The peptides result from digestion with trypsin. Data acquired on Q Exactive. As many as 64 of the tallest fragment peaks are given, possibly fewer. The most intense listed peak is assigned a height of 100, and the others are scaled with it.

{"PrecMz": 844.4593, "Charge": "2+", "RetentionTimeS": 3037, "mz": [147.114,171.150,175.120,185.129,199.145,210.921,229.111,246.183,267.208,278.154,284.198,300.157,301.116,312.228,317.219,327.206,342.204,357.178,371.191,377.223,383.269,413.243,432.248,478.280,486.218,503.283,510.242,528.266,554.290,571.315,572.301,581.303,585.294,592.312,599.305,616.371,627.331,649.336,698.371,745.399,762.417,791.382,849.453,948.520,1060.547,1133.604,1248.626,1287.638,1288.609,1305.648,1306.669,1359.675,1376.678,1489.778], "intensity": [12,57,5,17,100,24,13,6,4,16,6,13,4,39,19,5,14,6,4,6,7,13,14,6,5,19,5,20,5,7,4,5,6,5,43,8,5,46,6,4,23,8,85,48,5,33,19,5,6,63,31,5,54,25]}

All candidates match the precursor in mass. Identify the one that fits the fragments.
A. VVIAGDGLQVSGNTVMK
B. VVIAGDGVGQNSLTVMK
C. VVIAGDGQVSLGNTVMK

Option: C; peptide: VVIAGDGQVSLGNTVMK.

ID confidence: 0.99
Ion assignments: y1+ 147.114; a2+ 171.150; internal IA 185.129; b2+ 199.145; y2+ 278.154; internal VIA 284.198; internal DGQ 301.116; b3+ 312.228; internal IAGD 357.178; y3+ 377.223; b4+ 383.269; y5+ 592.312; y6+ 649.336; y15++ 745.399; y7+ 762.417; y8+ 849.453; y9+ 948.520; y11+ 1133.604; y12+ 1248.626; y13-H2O+ 1287.638; y13-NH3+ 1288.609; y13+ 1305.648; y14-NH3+ 1359.675; y14+ 1376.678; y15+ 1489.778